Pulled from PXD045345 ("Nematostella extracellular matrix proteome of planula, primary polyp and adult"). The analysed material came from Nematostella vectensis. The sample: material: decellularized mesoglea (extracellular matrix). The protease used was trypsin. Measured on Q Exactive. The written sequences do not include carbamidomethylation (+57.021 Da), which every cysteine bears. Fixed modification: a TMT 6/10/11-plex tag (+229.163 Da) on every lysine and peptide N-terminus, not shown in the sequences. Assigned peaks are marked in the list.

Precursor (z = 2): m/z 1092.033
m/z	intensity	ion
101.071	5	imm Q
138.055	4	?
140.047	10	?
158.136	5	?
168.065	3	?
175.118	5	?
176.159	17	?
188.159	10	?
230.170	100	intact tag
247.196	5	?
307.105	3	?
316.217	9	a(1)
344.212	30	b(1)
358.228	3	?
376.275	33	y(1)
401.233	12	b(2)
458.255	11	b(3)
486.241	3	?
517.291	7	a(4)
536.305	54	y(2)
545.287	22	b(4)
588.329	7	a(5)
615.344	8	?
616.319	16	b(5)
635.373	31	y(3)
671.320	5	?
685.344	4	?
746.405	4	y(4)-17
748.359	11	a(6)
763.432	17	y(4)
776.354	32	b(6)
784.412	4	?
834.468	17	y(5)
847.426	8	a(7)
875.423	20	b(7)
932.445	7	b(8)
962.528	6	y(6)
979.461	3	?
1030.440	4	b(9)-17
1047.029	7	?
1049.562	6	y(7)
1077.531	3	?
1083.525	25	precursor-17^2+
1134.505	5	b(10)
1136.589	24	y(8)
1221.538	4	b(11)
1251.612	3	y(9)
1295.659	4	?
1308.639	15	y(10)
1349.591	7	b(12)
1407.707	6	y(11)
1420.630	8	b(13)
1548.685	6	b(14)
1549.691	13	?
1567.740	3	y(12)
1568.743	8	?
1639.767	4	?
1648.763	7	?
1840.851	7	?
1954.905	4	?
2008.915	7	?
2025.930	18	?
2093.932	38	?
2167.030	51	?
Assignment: NGGSACVGDSSQAQVCK
Match probability: 99%
Mods: only the fixed ones
Chemical formula: C81[13C]8H149N25[15N]2O32S2
Calculated mass: 2182.0512 Da
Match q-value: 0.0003
Protein match: Uncharacterized protein (NEMVEDRAFT_v1g86478, A7RM08)
Location: 35-51
Order taken from the database: none